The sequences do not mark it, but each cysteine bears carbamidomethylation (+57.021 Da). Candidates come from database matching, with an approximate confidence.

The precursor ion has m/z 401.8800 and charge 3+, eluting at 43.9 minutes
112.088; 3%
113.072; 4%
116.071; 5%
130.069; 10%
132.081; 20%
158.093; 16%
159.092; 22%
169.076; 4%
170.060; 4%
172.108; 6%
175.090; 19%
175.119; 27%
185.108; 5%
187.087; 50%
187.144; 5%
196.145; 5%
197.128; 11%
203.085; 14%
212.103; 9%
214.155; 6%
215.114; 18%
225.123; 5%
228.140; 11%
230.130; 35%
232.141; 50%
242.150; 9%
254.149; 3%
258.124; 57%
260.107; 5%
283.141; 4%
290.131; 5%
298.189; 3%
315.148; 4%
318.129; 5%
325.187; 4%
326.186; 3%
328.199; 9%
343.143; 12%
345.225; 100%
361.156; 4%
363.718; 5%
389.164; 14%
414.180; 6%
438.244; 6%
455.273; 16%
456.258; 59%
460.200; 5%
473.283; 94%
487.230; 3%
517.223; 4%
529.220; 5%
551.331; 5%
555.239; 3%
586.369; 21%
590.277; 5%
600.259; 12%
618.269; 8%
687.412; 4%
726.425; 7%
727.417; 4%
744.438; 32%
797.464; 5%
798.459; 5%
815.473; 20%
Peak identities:
175.119 → y1 +R
232.141 → y2 +G
345.225 → y3 +L
473.283 → y4 +Q
586.369 → y5 +L
687.412 → y6 +T
744.438 → y7 +G
815.473 → y8 +A
258.124 → b2 +AW
389.164 → b3 +M
460.200 → b4 +A
517.223 → b5 +G
618.269 → b6 +T
158.093 → y1-NH3
215.114 → y2-NH3
328.199 → y3-NH3
455.273 → y4-H2O
456.258 → y4-NH3
726.425 → y7-H2O
727.417 → y7-NH3
363.718 → y7-H2O^2
797.464 → y8-H2O
600.259 → b6-H2O
230.130 → a2
590.277 → a6
175.090 → internal-MA-CO
203.085 → internal-MA
214.155 → internal-LQ-CO
242.150 → internal-LQ
260.107 → internal-MAG
290.131 → internal-WM-CO
318.129 → internal-WM
361.156 → internal-MAGT
112.088 → Imm-R-NH3
159.092 → Imm-W
What it could be:
#1 AWMAGTLQLGR: 99%
Molecular formula: C53H86N16O14S
Calculated mass: 1202.6230 Da
Precursor error: -4.0 ppm
Precursor neutral mass: 1202.618 Da
Order not fixed by the main ion series: A1-W2

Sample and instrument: This sample is of Homo sapiens origin. The protease used was trypsin. Fragmentation used: HCD.